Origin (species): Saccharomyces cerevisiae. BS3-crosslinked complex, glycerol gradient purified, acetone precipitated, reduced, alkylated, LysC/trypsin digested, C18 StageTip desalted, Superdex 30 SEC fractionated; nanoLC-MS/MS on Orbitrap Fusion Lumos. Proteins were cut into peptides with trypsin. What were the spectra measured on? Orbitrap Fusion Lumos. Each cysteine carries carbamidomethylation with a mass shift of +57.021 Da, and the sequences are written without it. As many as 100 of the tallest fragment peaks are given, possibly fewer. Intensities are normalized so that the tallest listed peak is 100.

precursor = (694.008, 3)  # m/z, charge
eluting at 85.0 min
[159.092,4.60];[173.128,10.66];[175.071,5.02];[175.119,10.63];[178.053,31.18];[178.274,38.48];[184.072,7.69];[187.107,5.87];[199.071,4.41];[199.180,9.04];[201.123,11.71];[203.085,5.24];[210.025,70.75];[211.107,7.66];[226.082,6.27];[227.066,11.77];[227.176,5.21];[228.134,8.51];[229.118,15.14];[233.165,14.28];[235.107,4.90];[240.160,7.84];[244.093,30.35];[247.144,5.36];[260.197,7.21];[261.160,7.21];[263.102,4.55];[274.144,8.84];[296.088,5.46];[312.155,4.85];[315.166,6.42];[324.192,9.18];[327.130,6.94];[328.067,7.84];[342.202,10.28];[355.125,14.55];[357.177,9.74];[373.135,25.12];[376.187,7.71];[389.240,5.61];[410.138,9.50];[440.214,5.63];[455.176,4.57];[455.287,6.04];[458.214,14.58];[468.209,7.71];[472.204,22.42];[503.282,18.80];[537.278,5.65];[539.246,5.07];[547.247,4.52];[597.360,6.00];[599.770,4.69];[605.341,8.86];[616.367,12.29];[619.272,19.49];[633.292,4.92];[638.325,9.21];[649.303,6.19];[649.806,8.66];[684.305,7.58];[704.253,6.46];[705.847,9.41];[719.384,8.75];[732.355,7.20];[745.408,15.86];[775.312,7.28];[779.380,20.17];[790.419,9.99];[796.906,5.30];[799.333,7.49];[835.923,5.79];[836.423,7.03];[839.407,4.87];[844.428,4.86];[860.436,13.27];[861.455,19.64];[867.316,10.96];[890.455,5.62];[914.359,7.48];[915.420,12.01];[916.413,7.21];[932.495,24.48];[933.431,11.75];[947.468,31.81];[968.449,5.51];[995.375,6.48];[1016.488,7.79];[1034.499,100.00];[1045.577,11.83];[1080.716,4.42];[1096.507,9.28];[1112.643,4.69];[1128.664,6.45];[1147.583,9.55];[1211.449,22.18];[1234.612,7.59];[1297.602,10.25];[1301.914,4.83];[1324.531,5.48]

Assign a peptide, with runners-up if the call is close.
DQEVFLNSLSSDEINELK
Estimated confidence: 99%

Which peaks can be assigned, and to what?
226.082 [b2-H2O], 227.066 [b2-NH3], 244.093 [b2], 260.197 [y2], 315.166 [internal LNS], 355.125 [b3-H2O], 357.177 [internal QEV], 373.135 [b3], 376.187 [internal EVF], 389.240 [y3], 455.176 [b4-NH3], 472.204 [b4], 503.282 [y4], 616.367 [y5], 619.272 [b5], 732.355 [b6], 745.408 [y6], 860.436 [y7], 915.420 [b8-H2O], 916.413 [b8-NH3], 933.431 [b8], 947.468 [y8], 1016.488 [y9-H2O], 1034.499 [y9], 1147.583 [y10], 1234.612 [y11]

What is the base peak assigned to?
m/z: 1034.499 | Ion: y9 | Description: the last 9 residues (SSDEINELK), charge 1+

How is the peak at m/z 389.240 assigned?
The signal at m/z 389.240 is annotated y3: the last 3 residues (ELK), charge 1+.

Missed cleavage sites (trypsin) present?
The peptide contains none.

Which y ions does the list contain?
y2, y3, y4, y5, y6, y7, y8, y9, y10 and y11.